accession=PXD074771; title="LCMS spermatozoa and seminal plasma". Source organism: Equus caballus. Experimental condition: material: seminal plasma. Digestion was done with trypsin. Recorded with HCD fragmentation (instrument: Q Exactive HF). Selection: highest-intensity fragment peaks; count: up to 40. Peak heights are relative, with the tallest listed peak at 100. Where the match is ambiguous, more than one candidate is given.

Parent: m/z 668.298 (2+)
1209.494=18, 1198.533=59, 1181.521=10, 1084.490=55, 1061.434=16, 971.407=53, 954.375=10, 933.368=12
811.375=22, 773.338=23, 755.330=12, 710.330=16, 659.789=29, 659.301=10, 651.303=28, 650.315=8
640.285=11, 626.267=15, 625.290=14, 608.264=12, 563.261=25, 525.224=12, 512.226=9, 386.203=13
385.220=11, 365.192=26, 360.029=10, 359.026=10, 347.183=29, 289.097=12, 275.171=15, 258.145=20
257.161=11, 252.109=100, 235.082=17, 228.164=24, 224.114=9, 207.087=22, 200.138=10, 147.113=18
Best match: HNIC[+57.0215]TFC[+57.0215]QQK
How sure: secure
Modified residues: carbamidomethylation on C4 and carbamidomethylation on C7; Formula: C55H86N18O17S2; Protein match: Kazal-like domain-containing protein (LOC106781590, A0A3Q2I1A3); Protein positions: 144-153; Species: Equus caballus
Fragment matches: 252.109 -> b2, 1198.533 -> y9, 1084.490 -> y8, 971.407 -> y7, 347.183 -> b3-H2O, 659.789 -> parent-NH3++, 365.192 -> b3, 563.261 -> y4, 773.338 -> b6, 811.375 -> y6, 258.145 -> y2-NH3, 147.113 -> y1, 235.082 -> b2-NH3, 1061.434 -> b8, 710.330 -> y5, 626.267 -> b5, 275.171 -> y2, 386.203 -> y3-NH3, 933.368 -> b7, 289.097 -> internal C[+57.0215]Q, 755.330 -> b6-H2O, 525.224 -> b4, 608.264 -> b5-H2O, 257.161 -> y2-H2O, 385.220 -> y3-H2O, 659.301 -> parent-H2O++, 954.375 -> y7-NH3, 224.114 -> a2